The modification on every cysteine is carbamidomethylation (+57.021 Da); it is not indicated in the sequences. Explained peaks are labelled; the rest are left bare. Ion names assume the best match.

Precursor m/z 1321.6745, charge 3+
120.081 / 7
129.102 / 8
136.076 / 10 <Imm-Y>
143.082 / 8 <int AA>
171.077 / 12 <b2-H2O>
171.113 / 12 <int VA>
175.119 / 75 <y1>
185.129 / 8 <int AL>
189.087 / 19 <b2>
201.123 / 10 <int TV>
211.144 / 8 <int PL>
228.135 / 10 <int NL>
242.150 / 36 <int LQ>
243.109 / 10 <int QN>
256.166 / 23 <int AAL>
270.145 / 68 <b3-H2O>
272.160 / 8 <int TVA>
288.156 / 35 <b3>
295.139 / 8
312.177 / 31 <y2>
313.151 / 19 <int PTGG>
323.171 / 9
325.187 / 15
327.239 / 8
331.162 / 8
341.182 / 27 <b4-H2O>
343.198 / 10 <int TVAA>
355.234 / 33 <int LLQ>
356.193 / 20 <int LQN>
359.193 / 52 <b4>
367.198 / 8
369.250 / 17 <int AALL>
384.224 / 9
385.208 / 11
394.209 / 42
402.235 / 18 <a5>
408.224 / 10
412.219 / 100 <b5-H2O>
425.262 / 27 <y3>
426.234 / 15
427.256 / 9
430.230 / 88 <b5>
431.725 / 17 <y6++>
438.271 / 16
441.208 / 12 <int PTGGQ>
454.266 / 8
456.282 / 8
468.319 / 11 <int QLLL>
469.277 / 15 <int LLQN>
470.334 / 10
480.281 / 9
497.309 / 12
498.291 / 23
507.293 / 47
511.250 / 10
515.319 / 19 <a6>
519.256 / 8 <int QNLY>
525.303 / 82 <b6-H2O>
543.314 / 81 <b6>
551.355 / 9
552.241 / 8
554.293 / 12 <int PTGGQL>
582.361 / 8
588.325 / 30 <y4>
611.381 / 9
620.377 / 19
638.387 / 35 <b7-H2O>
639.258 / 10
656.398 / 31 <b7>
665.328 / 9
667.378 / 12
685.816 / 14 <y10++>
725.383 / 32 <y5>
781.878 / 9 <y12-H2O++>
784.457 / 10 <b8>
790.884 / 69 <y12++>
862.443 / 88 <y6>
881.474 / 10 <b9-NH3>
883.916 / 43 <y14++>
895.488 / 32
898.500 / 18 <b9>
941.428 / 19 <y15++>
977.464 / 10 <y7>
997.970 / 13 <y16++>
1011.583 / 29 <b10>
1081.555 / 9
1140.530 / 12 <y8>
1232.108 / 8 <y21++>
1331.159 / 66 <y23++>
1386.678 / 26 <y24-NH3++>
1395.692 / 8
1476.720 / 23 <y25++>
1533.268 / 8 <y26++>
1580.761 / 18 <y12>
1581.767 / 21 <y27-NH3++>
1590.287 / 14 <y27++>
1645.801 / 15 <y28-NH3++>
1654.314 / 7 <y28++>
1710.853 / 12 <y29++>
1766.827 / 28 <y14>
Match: STVAALLQNLYQPTGGQLLLDGEPLTEYDHHYLHR
How sure: 99%
Modified residues: none
Formula: C178H272N48O55
Monoisotopic mass: 3961.9963 Da
Precursor mass error: +1.4 ppm
Explained intensity: 80%
Bonds covered: 24 of 34
Residues the ladder does not order: S1-T2, Y11-Q12, P13-T14, G15-L19, G22-E23, P24-L25, T26-E27

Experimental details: Taxonomy: Mus musculus. Sample conditions: strain: T. gondii ME49 expressing GFP and luciferase; material: bone marrow-derived dendritic cells; treatment: Toxoplasma gondii infection; time: 2 h post-infection. The proteins underwent trypsin digestion. Instrument used: Q Exactive HF. Fragmentation used: HCD.